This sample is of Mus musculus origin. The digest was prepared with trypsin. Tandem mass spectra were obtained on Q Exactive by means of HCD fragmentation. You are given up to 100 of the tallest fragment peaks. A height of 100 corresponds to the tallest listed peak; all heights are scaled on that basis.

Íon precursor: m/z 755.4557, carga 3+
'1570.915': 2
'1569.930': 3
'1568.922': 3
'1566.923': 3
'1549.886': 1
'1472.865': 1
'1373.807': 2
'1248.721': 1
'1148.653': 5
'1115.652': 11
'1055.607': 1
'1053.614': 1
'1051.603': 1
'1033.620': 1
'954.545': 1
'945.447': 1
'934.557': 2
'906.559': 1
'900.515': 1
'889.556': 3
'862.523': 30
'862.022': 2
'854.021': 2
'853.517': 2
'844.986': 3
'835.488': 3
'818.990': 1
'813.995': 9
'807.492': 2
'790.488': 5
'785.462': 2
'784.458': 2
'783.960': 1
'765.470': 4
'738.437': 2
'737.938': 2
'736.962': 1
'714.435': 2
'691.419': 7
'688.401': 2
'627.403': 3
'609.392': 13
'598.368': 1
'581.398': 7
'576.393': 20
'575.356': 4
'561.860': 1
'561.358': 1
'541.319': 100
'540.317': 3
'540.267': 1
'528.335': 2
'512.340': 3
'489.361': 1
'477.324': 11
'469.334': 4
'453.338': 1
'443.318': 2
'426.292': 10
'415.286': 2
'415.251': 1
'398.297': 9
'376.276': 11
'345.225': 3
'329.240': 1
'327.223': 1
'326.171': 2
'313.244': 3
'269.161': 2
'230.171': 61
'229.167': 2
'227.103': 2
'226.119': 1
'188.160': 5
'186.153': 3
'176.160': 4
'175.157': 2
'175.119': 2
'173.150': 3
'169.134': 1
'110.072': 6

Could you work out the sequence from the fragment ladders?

For precursor m/z 755.4557 and charge 3+: neutral mass 2263.345 Da.

y fragments, read from the C-terminus, starting with one water and one proton (19.018):
y1 376.276: +357.258 = K(+229.16)
y2 477.324: +101.048 = T
y3 576.393: +99.069 = V
y4 691.419: +115.026 = D
y5 790.488: +99.069 = V
y6 889.556: +99.068 = V
y8 1115.652: +226.096 = a mass that would fit E + P
Beyond the last y ion, up to the whole peptide (MH+): 1148.70 = a gap, left open

b ions, from the N-terminus, starting at a proton (1.007):
b1 327.223: +326.216 = P with the terminal +229.16
b2 426.292: +99.069 = V
b3 541.319: +115.027 = D

Across the two ladders, b 541.319 to the complement of y 1115.652: 608.39 = a gap, left open

What the steps support is (tmt)-PVD{608.39}{226.096}VVDVTK(tmt); they leave the rest open.

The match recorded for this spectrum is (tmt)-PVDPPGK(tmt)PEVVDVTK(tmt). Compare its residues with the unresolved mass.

608.39 = PPGK(tmt) (calculated 608.385)
226.096 = PE (calculated 226.095)
The peptide's calculated mass is 2263.340 Da.

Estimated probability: 99%
Fragment ions:
PE internal: 227.103
whole tag: 230.171
PEV internal: 326.171
b1+: 327.223
y1+: 376.276
a2+: 398.297
GK(tmt) internal: 415.286
b2+: 426.292
y2+: 477.324
PGK(tmt) internal: 512.340
PEVVD internal: 540.267
b3+: 541.319
b7++: 575.356
y3+: 576.393
PPGK(tmt) internal: 609.392
b9++: 688.401
y4+: 691.419
y9++: 736.962
b10++: 737.938
PGK(tmt)PE internal: 738.437
y10++: 765.470
y5+: 790.488
y11++: 813.995
PPGK(tmt)PE internal: 835.488
b12++: 844.986
y12-H2O++: 853.517
y12-H2O++ 13C: 854.021
y12++: 862.523
y6+: 889.556
y8+: 1115.652